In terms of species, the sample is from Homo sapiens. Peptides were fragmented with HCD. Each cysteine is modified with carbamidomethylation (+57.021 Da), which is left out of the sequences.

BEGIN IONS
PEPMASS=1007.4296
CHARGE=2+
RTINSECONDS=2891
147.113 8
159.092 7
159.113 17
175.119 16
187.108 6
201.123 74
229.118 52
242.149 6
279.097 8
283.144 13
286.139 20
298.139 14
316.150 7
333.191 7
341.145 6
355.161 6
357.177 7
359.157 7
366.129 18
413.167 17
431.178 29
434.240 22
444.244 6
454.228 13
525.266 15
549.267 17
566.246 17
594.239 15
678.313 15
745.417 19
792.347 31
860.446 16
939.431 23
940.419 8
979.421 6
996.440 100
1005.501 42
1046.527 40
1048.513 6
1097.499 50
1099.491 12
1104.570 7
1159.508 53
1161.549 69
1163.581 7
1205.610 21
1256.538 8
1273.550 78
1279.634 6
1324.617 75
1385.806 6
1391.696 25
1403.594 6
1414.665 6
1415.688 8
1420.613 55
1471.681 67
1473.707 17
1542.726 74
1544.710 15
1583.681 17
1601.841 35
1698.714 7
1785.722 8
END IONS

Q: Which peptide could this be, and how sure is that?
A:
1. DLSDYFNYGFNEDTWK: 99%

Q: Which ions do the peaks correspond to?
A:
996.440 y8
1273.550 y10
201.123 a2
1420.613 y11
1159.508 y9
229.118 b2
792.347 y6
431.178 b4
939.431 y7
434.240 y3
366.129 int SDY
549.267 y4
1583.681 y12
413.167 b4-H2O
566.246 a5
594.239 b5
678.313 y5
298.139 b3-H2O
147.113 y1
1785.722 y14
1256.538 y10-NH3
279.097 int DY
316.150 b3
333.191 y2
1698.714 y13
159.092 imm. W
1403.594 y11-NH3
979.421 y8-NH3